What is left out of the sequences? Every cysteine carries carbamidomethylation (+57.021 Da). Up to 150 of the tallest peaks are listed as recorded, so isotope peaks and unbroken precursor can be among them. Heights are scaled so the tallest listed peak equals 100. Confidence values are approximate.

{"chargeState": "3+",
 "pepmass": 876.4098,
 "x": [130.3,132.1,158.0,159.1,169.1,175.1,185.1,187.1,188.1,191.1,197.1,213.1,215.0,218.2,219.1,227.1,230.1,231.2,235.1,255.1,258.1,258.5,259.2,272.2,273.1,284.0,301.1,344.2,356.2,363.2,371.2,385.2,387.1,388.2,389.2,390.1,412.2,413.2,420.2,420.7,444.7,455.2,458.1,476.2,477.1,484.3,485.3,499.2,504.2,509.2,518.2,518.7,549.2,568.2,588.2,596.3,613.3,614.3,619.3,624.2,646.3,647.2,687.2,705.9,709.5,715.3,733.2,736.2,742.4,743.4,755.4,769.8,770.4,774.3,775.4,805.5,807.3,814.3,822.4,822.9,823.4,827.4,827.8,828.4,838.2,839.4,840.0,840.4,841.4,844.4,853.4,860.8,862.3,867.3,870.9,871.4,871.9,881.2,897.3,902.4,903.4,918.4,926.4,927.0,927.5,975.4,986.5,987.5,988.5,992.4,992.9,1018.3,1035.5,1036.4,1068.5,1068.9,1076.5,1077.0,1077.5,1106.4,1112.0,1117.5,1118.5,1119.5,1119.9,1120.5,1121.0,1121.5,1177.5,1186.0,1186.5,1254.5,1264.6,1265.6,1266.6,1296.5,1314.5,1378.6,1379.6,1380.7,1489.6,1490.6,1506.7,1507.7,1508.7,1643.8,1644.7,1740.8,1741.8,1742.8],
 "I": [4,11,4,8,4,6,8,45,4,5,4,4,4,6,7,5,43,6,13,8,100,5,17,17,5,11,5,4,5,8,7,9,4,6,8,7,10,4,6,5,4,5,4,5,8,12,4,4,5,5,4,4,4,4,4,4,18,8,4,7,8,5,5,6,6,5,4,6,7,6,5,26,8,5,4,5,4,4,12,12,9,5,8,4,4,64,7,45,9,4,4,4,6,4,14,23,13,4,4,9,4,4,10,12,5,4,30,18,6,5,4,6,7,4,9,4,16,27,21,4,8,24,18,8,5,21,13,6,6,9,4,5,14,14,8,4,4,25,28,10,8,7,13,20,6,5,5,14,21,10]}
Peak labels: 175.1 y1, 272.2 y2, 385.2 y3, 484.3 y4, 613.3 y5, 742.4 y6, 839.4 y7, 986.5 y8, 1117.5 y9, 1264.6 y10, 1378.6 y11, 1506.7 y12, 1643.8 y13, 822.9 y13++, 1740.8 y14, 871.4 y14++, 992.4 y16++, 1077.0 y18++, 1120.5 y19++, 1186.0 y20++, 258.1 b2, 389.2 b3, 476.2 b4, 158.0 y1-NH3, 255.1 y2-NH3, 596.3 y5-NH3, 1489.6 y12-NH3, 458.1 b4-H2O, 230.1 a2, 926.4 y15-NH3++ or y15-H2O++, 159.1 immonium W, 485.3 y4 isotope, 614.3 y5 isotope, 987.5 y8 isotope, 1118.5 y9 isotope, 1490.6 y12-NH3 isotope, 1644.7 y13 isotope
Possible peptides:
- AWMSPADQPHQNFMFPEEVLPR: 99%
Intensity explained: 41% | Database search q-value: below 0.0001 | Protein: Photosystem II D2 protein (psbD, Q116J3) | Organism: Trichodesmium erythraeum | Order not shown by the fragments: A1-W2, P5-A6, D7-Q8

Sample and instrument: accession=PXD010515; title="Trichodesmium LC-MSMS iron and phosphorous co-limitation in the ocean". The sample derives from Trichodesmium erythraeum IMS101. Experimental condition: strain: IMS101. Digested with trypsin. The instrument was Orbitrap Fusion. Fragment m/z values are accurate only to about 0.5.